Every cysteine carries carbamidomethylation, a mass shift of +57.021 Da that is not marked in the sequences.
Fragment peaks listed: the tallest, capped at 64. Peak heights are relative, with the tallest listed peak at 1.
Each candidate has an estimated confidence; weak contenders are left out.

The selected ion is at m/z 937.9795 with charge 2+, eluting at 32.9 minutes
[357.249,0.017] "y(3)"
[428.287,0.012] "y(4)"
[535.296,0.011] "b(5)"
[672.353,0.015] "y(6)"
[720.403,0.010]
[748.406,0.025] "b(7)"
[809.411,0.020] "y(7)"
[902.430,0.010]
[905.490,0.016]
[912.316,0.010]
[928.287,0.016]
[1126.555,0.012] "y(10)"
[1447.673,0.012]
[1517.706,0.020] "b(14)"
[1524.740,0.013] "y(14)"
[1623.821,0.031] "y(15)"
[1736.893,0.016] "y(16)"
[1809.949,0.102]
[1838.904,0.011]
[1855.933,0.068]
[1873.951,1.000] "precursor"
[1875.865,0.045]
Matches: {"HLVANNVAM(+15.99)VHEDAPLK as its M+1 isotope": 0.90}
Elemental formula: C81H132N24O25S; Intensity explained: 80%; Measured neutral mass: 1873.944 Da (M+1 peak); Order taken from the database: A4-N5, N6-V7, A8-V10, E12-D13, P15-K17

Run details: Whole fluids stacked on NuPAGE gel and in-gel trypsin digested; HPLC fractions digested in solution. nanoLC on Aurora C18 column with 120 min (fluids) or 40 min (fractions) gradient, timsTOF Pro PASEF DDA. Digestion: trypsin. Run on timsTOF Pro.